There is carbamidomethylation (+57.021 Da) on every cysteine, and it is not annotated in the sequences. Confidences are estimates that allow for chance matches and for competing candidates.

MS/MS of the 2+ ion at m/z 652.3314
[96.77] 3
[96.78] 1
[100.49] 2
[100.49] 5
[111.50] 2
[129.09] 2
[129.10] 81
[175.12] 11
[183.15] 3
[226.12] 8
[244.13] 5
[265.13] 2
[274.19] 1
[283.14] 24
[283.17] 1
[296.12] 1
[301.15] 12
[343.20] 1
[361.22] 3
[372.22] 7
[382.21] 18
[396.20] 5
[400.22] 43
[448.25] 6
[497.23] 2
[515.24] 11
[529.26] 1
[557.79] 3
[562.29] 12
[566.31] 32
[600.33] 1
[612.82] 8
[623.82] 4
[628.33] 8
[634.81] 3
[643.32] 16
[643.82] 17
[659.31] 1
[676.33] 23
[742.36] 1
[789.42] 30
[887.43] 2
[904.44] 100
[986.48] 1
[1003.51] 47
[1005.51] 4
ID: GDKVDLNNSSVR, probability 99%
Molecular formula: C52H90N18O21
Monoisotopic mass: 1302.6528 Da
Error: -3.5 ppm
Share of listed intensity explained: 77%
Backbone bonds with an ion: 11 of 11
Measured neutral mass: 1302.648 Da
Residues the ladder does not order: none
Peaks accounted for: 175.12 y1, 274.19 y2, 361.22 y3, 448.25 y4, 562.29 y5, 676.33 y6, 789.42 y7, 904.44 y8, 1003.51 y9, 566.31 y10++, 623.82 y11++, 301.15 b3, 400.22 b4, 515.24 b5, 628.33 b6, 742.36 b7, 659.31 y6-NH3, 887.43 y8-NH3, 986.48 y9-NH3, 557.79 y10-NH3++, 283.14 b3-H2O, 382.21 b4-H2O, 497.23 b5-H2O, 372.22 a4, 600.33 a6, 643.32 precursor-H2O++, 643.82 precursor-NH3++, 244.13 int DK, 343.20 int DKV

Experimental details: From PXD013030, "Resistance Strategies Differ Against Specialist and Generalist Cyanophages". Conditions of this sample: organism: Synechococcus; treatment: cyanophage infection. Digestion enzyme: trypsin. The instrument was Q Exactive, and the fragmentation method was HCD.